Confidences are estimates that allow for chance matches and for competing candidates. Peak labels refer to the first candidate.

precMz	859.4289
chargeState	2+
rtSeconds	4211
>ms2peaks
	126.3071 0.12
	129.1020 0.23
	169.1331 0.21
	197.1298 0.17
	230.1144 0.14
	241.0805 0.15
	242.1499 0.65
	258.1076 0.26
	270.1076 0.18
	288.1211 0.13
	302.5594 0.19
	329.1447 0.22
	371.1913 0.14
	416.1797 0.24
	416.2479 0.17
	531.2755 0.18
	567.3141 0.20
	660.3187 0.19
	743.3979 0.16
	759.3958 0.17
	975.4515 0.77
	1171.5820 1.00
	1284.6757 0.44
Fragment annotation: 743.3979 -> y7, 416.2479 -> b4, 531.2755 -> b5, 660.3187 -> b6, 759.3958 -> b7, 975.4515 -> b9, 1171.5820 -> b11, 1284.6757 -> b12, 288.1211 -> y3-H2O, 416.1797 -> y4-H2O, 169.1331 -> int(PV-CO), 197.1298 -> int(PV), 230.1144 -> int(QE-CO), 242.1499 -> int(LQ), 258.1076 -> int(QE), 329.1447 -> int(QEA), 371.1913 -> int(LQE), 567.3141 -> int(PVLQE)
Best match: SSKIDEVTDPVLQEAS, probability 0.90
Molecular formula: C72H120N18O30; Bonds covered: 7 of 15; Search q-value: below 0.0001; From protein: Iron-sulfur cluster-binding protein, RIESKE family (F6W70_08500, A0A4Y4B5T9); Residues: 510-525; Residues whose order the peaks leave open: S1-I4, T8-D9, P10-V11, Q13-S16

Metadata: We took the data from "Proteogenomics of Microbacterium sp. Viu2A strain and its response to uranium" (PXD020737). Derived from Microbacterium sp. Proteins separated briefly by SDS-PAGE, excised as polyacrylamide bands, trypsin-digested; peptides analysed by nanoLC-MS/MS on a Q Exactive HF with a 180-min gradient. Sample details: strain: Viu2A. enzyme=trypsin. MS/MS acquired on Q Exactive HF.